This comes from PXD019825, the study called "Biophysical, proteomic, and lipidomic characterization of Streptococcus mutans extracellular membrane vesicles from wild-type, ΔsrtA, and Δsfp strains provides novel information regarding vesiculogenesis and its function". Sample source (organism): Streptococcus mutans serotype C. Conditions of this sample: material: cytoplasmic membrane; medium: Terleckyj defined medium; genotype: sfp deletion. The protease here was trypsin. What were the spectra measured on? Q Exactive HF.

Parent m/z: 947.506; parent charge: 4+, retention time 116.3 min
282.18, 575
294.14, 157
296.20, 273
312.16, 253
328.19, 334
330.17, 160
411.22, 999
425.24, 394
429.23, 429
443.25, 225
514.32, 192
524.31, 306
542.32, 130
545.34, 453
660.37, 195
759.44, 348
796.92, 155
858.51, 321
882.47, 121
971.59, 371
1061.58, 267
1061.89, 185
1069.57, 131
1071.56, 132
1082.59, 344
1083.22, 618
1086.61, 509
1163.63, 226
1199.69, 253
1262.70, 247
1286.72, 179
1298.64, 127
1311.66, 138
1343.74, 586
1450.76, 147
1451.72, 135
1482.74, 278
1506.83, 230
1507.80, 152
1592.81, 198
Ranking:
1) VEVTIPLAPVTLRAEDVSQDM(ox)YGSIDLVVDKIER, 90%
Modified residues: oxidation on M21
Chemical formula: C166H276N42O56S
Theoretical neutral mass: 3785.9761 Da
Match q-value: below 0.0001
From protein: Ribosome hibernation promoting factor (raiA, A0AAX1K1E3)
Taxon: Streptococcus mutans
Observed mass: 3785.995 Da
Assignments:
282.18, 575 (int(PLA))
294.14, 157 (unknown)
296.20, 273 (unknown)
312.16, 253 (int(EVT-H2O))
328.19, 334 (b3)
330.17, 160 (int(EVT))
411.22, 999 (b4-H2O)
425.24, 394 (unknown)
429.23, 429 (b4)
443.25, 225 (int(EVTI))
514.32, 192 (a5)
524.31, 306 (b5-H2O)
542.32, 130 (b5)
545.34, 453 (y4)
660.37, 195 (y5)
759.44, 348 (y6)
796.92, 155 (unknown)
858.51, 321 (y7)
882.47, 121 (unknown)
971.59, 371 (y8)
1061.58, 267 (unknown)
1061.89, 185 (unknown)
1069.57, 131 (y9-NH3)
1071.56, 132 (unknown)
1082.59, 344 (unknown)
1083.22, 618 (unknown)
1086.61, 509 (y9)
1163.63, 226 (unknown)
1199.69, 253 (y10)
1262.70, 247 (unknown)
1286.72, 179 (y11)
1298.64, 127 (unknown)
1311.66, 138 (unknown)
1343.74, 586 (y12)
1450.76, 147 (y26-CH4SO++)
1451.72, 135 (unknown)
1482.74, 278 (y26++)
1506.83, 230 (y13)
1507.80, 152 (unknown)
1592.81, 198 (unknown)